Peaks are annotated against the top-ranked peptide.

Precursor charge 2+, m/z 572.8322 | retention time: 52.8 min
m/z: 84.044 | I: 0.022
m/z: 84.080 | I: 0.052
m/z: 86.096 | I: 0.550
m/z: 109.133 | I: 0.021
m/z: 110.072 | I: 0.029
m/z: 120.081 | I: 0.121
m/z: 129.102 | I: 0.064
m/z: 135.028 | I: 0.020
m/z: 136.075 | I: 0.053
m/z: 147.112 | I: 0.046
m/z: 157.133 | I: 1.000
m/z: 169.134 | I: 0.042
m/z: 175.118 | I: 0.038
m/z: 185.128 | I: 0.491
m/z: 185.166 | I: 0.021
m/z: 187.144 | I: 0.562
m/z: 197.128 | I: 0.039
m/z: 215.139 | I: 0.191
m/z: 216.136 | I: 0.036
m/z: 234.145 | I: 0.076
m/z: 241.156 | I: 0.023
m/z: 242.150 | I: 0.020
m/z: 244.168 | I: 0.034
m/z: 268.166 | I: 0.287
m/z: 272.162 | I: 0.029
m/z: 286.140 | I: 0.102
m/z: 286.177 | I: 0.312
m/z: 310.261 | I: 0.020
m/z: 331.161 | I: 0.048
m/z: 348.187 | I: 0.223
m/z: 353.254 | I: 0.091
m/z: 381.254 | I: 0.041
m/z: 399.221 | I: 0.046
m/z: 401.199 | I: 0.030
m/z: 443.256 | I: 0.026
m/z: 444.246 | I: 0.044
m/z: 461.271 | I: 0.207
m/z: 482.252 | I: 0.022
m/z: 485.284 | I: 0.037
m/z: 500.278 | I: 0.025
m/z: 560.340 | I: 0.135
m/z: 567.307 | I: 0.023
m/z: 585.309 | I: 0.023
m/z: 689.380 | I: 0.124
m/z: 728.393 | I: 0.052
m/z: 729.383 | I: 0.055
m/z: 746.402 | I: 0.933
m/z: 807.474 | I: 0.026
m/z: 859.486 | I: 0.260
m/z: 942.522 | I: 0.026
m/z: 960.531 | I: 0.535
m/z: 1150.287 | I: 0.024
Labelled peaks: {"immonium E-H2O": 84.044, "immonium K-NH3": 84.080, "immonium L/I": 86.096, "y(1)-H2O": 129.102, "y(1)": 147.112, "a(2)": 157.133, "b(2)": 185.128, "internal-IT-CO": 187.144, "internal-IT-H2O": 197.128, "internal-IT": 215.139, "y(2)-H2O": 216.136, "y(2)": 234.145, "b(3)-H2O": 268.166, "y(5)-NH3++": 272.162, "internal-GEV": 286.140, "b(3)": 286.177, "y(3)-NH3": 331.161, "y(3)": 348.187, "internal-LGEV": 399.221, "internal-TLGE": 401.199, "y(4)-H2O": 443.256, "y(4)-NH3": 444.246, "y(4)": 461.271, "y(5)": 560.340, "b(6)-H2O": 567.307, "y(6)": 689.380, "y(7)-H2O": 728.393, "y(7)-NH3": 729.383, "y(7)": 746.402, "y(8)": 859.486, "y(9)-H2O": 942.522, "y(9)": 960.531}
Leading candidate: AITLGEVLNSK
Confidence: 99%
Modifications: none
Error: -0.1 ppm
Bond coverage: 9 of 10
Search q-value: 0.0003
Neutral mass: 1143.650 Da
Order not shown by the fragments: A1-I2

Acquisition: The sample comes from Arabidopsis thaliana. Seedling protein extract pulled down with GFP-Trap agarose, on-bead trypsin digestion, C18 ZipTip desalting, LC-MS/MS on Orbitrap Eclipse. Sample conditions: material: seedlings; time: 1 week old; genotype: gyf-1 complemented with pGYF1-GYF1-GFP; treatment: GFP-Trap pull-down; extract: GFP-Trap immunoprecipitate, on-bead digest. Proteins were proteolysed with trypsin. Instrument and fragmentation method: Orbitrap Eclipse, HCD.